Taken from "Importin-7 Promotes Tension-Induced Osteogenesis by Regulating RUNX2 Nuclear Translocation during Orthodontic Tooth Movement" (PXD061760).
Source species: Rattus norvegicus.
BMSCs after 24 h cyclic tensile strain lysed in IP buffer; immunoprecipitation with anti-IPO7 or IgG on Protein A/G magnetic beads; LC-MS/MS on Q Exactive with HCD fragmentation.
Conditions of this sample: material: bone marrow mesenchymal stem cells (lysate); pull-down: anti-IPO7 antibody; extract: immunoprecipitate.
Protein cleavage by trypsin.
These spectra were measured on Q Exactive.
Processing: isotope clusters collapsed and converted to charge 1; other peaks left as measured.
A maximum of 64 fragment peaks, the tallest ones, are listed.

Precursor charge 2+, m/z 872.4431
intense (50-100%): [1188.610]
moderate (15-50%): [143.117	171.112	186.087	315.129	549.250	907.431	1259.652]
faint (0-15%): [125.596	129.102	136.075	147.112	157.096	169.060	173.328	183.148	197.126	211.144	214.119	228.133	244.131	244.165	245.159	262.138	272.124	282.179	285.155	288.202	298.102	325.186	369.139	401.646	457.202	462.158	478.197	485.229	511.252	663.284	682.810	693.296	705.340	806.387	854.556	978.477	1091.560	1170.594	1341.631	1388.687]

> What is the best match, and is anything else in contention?
  AVGQEAPLATTGVGTEDK (0.99)

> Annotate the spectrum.
y(1): 147.11
y(2): 262.14
y(5): 549.25
y(7): 705.34
y(8): 806.39
y(9): 907.43
y(10): 978.48
y(11): 1091.56
y(12): 1188.61
y(13): 1259.65
y(14): 1388.69
b(2): 171.11
b(3): 228.13
b(5): 485.23
y(1)-H2O: 129.10
y(2)-H2O: 244.13
y(12)-H2O: 1170.59
a(2): 143.12
internal VG: 157.10
internal PL-CO: 183.15
internal GQ: 186.09
internal PL: 211.14
internal GVG: 214.12
internal APL: 282.18
internal VGQ: 285.16
internal GQE: 315.13

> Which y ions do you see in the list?
y1, y2, y5, y7, y8, y9, y10, y11, y12, y13 and y14.

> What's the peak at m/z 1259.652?
Identity of m/z 1259.652: y(13) - the last 13 residues (APLATTGVGTEDK), charge 1+.

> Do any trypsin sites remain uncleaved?
Missed cleavages: none.

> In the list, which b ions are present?
b2, b3 and b5.